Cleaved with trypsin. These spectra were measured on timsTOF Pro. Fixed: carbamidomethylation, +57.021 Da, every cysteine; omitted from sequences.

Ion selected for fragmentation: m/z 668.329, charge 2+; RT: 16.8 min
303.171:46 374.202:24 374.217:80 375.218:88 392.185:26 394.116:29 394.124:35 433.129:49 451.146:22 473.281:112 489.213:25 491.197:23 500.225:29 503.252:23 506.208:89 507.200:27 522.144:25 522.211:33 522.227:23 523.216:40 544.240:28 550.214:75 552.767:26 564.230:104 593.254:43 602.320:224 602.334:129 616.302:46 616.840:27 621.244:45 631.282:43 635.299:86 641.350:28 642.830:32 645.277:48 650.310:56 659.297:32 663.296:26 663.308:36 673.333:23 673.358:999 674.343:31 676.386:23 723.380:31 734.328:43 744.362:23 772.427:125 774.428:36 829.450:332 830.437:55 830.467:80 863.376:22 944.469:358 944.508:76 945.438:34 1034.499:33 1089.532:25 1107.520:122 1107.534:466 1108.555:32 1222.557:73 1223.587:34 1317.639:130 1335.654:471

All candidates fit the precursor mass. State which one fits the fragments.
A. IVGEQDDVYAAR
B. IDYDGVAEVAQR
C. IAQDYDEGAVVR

Option B. How many b and y ions match? 1 for A, 15 for B and 1 for C.

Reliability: 0.99
Annotated peaks:
y6+ 673.36
precursor+ 1335.65
y10+ 1107.53
y9+ 944.47
y8+ 829.45
y5+ 602.32
y7+ 772.43
y4+ 473.28
b5+ 564.23
a6+ 635.30
y3+ 374.22
y11+ 1222.56
b6-H2O+ 645.28
b7+ 734.33
int. DYD 394.12
b4+ 507.20
b3+ 392.19
b6+ 663.30
y10-H2O+ 1089.53
b8+ 863.38
int. DYDG 451.15